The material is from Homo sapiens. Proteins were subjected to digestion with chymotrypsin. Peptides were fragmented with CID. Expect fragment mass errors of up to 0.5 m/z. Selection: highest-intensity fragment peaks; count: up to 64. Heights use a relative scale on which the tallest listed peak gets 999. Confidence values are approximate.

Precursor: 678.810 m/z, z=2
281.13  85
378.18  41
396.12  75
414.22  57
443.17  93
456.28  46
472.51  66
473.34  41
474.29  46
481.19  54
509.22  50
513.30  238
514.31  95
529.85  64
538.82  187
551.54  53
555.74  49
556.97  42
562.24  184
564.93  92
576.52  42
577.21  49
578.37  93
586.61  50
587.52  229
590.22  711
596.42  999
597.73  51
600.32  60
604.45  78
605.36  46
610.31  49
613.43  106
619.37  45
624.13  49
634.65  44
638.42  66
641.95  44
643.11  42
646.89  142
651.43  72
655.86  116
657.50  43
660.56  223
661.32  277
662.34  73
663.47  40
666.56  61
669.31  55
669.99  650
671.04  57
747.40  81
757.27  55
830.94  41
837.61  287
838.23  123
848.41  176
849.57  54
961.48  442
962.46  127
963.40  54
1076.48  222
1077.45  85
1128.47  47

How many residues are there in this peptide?
11 residues in total.

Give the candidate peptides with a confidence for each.
IDNTRM[Oxidation]TLDDF
Match probability: 99%

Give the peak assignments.
281.13 = y2; 396.12 = y3; 509.22 = y4; 610.31 = y5; 757.27 = y6; 1128.47 = y9; 564.93 = y9++; 600.32 = b5; 747.40 = b6; 848.41 = b7; 961.48 = b8; 1076.48 = b9; 538.82 = b9++; 596.42 = b10++; 378.18 = y3-H2O; 613.43 = y10-H2O++; 669.99 = prec-H2O++; 849.57 = b7 M+1; 962.46 = b8 M+1; 1077.45 = b9 M+1

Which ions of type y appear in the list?
y2, y3, y4, y5, y6 and y9.